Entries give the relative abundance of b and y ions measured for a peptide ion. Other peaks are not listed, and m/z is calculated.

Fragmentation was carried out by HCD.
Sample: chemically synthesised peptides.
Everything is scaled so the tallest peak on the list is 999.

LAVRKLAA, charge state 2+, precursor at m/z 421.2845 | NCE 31
    pk 161.092 410 y2
    pk 185.128 330 b2
    pk 284.700 50 b5^2
    pk 329.224 160 y6^2
    pk 341.242 200 b6^2
    pk 364.742 390 y7^2
    pk 376.761 190 b7^2
    pk 440.298 70 b4
    pk 558.372 110 y5
    pk 568.393 779 b5
    pk 657.441 669 y6
    pk 681.477 290 b6
    pk 728.478 999 y7
    pk 752.514 60 b7

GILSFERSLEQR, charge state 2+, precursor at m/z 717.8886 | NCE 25
    pk 171.113 52 b2
    pk 175.119 190 y1
    pk 284.197 52 b3
    pk 303.178 999 y2
    pk 371.229 34 b4
    pk 394.722 207 y6^2
    pk 432.220 34 y3
    pk 545.304 17 y4
    pk 576.294 34 y9^2
    pk 632.336 69 y5
    pk 632.836 34 y10^2
    pk 647.340 17 b6
    pk 788.437 34 y6
    pk 803.441 34 b7
    pk 1003.557 34 b9
    pk 1132.600 551 b10
    pk 1260.658 86 b11

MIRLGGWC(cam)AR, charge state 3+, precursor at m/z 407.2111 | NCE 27
    pk 175.119 70 y1
    pk 201.120 10 b3^2
    pk 203.597 30 y3^2
    pk 245.132 10 b2
    pk 246.156 90 y2
    pk 296.637 20 y4^2
    pk 401.233 20 b3
    pk 406.187 300 y3
    pk 407.723 20 b7^2
    pk 488.251 450 y8^2
    pk 544.793 999 y9^2
    pk 571.338 30 b5
    pk 592.266 40 y4
    pk 628.360 110 b6
    pk 649.287 30 y5
    pk 706.309 30 y6
    pk 814.439 20 b7
    pk 819.393 30 y7

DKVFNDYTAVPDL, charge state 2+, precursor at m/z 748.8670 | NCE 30
    pk 244.129 10 b2
    pk 247.129 70 y2
    pk 343.198 20 b3
    pk 344.182 999 y3
    pk 443.250 30 y4
    pk 490.266 20 b4
    pk 719.336 30 b6
    pk 882.399 30 b7
    pk 983.447 20 b8
    pk 1054.484 90 b9
    pk 1153.552 180 b10
    pk 1154.536 80 y10